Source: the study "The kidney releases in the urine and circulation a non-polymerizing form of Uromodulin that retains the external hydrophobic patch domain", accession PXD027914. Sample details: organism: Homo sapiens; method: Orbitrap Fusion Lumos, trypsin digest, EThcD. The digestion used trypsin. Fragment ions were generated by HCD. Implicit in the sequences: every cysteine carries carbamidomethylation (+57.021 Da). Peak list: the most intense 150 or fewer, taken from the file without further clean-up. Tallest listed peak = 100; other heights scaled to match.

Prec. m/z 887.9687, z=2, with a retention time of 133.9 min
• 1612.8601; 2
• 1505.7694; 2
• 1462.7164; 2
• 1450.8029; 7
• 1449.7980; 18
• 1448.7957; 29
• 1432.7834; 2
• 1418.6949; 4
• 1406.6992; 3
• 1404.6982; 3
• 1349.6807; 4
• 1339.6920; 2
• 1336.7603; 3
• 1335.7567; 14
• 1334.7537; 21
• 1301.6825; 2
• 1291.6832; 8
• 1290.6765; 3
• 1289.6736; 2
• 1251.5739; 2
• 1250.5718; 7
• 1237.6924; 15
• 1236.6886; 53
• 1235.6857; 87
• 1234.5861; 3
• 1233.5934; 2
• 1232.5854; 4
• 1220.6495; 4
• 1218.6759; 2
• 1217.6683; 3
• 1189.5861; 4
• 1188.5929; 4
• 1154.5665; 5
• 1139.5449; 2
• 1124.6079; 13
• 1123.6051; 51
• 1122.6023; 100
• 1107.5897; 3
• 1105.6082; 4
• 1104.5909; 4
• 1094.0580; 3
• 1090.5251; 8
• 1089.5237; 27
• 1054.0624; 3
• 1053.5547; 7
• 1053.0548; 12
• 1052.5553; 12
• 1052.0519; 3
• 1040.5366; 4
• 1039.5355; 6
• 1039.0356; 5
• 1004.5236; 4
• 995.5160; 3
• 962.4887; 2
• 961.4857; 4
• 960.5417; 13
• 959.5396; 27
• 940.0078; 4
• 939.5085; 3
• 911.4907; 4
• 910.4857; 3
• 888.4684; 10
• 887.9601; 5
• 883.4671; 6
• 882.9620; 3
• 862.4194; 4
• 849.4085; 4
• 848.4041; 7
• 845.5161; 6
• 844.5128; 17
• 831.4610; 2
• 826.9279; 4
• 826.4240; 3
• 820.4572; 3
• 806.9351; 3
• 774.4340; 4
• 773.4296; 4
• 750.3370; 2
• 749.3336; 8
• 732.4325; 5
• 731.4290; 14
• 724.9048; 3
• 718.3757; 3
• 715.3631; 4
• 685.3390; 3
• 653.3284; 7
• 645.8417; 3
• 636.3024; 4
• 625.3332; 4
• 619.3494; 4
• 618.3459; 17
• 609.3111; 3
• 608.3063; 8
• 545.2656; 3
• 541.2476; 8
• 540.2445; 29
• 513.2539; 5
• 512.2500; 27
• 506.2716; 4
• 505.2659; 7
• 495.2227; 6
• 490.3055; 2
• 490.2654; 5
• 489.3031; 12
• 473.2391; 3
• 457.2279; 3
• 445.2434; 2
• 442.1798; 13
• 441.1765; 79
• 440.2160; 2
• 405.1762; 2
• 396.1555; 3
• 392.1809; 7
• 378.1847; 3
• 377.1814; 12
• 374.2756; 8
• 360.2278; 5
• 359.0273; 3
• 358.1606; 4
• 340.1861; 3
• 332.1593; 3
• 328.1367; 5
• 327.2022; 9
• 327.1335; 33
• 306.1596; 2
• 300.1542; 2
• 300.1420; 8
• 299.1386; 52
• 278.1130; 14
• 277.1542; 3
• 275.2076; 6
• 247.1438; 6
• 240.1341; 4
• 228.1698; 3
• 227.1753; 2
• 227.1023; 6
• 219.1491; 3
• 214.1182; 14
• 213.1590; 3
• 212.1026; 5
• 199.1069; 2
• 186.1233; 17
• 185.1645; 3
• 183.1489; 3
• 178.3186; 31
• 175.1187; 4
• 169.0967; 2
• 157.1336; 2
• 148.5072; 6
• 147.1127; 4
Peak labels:
147.1127,y1
185.1645,internal-VI-CO
186.1233,internal-NV-CO
213.1590,internal-VI
214.1182,internal-NV
227.1753,internal-II
228.1698,internal-VK
275.2076,y2
277.1542,internal-IY
278.1130,internal-YN
299.1386,a2
300.1420,a2 isotope
327.1335,b2
327.2022,internal-NVI
328.1367,b2 isotope
358.1606,internal-IED
374.2756,y3
377.1814,internal-YNV
378.1847,internal-YNV isotope
392.1809,internal-IYD
441.1765,b3
442.1798,b3 isotope
457.2279,internal-IEDV
489.3031,y4
490.2654,internal-YNVI
490.3055,y4 isotope
505.2659,internal-IYDI
506.2716,internal-IYDI isotope
512.2500,a4
513.2539,a4 isotope
540.2445,b4
541.2476,b4 isotope
618.3459,y5
619.3494,y5 isotope
625.3332,a5
636.3024,b5-NH3
653.3284,b5
724.9048,y12^2
731.4290,y6
732.4325,y6 isotope
844.5128,y7
845.5161,y7 isotope
887.9601,precursor^2
888.4684,precursor^2 isotope
959.5396,y8
960.5417,y8 isotope
1104.5909,y9-H2O
1122.6023,y9
1123.6051,y9 isotope
1124.6079,y9 2nd isotope
1217.6683,y10-H2O
1218.6759,y10-H2O isotope
1235.6857,y10
1236.6886,y10 isotope
1237.6924,y10 2nd isotope
1334.7537,y11
1335.7567,y11 isotope
1336.7603,y11 2nd isotope
1448.7957,y12
1449.7980,y12 isotope
1450.8029,y12 2nd isotope
Potential peptides:
1. YYNVIYDIIEDVKK, probability 99%
Modified residues: none | Bond coverage: 12 of 13 | Neutral mass: 1773.923 Da